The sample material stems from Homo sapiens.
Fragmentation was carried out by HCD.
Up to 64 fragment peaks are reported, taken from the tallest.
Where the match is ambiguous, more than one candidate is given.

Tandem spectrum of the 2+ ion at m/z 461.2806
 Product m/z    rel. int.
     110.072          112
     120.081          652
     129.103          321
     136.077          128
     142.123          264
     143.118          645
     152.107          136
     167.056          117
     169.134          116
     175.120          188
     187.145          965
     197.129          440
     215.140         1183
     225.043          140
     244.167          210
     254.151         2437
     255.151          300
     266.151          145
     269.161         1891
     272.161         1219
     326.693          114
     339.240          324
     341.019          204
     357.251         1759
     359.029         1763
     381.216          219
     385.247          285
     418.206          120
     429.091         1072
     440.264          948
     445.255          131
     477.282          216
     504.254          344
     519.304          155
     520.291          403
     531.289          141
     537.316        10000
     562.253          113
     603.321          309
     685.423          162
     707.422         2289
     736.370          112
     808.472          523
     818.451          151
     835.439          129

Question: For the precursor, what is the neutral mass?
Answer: First m/z − 1.00728, then × 2: 920.547 Da.

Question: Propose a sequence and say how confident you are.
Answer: LTGIPPAPR (confident)

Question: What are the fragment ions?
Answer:
y1+ 175.12
y4+ 440.26
y5+ 537.32
y5++ 269.16
y7+ 707.42
y8+ 808.47
b2+ 215.14
b3+ 272.16
b4+ 385.25
y5-NH3+ 520.29
b2-H2O+ 197.13
b3-H2O+ 254.15
a2+ 187.15
a3+ 244.17
a4+ 357.25
int. PPA 266.15

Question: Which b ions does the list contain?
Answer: b2, b3 and b4.

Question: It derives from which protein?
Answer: Heat shock-related 70 kDa protein 2 (HSPA2, P54652), residues 464 to 472; number of other genes with the same peptide: 3.

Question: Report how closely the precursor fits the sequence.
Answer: Calculated m/z: 461.2795; error: +2.5 ppm.